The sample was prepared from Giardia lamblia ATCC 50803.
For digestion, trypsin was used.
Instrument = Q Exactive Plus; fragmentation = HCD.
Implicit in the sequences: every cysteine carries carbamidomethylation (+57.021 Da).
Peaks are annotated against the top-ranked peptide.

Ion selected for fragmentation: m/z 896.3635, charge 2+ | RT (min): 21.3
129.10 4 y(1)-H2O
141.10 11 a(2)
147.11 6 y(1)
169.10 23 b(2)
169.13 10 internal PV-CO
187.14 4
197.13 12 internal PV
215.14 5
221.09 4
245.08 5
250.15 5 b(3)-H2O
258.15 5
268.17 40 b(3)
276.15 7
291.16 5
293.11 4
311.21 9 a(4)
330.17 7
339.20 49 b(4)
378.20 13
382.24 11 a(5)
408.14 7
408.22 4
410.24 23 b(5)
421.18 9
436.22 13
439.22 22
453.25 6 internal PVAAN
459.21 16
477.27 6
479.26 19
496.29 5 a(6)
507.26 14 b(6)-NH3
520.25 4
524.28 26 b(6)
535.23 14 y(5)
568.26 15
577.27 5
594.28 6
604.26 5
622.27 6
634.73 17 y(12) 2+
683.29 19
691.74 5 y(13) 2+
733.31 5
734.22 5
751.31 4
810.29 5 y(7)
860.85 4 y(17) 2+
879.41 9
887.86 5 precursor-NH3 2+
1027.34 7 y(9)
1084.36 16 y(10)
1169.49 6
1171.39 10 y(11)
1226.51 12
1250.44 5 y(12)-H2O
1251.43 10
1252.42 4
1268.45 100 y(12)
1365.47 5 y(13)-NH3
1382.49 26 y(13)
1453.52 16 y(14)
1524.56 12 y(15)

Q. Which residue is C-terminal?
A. Lysine, K.

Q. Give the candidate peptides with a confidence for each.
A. APVAANPSGGCCDNGGCK
ID confidence: secure, 99%

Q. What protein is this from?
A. Uncharacterized protein (GL50803_0028477, A8B698, Giardia intestinalis), residues 17 to 34.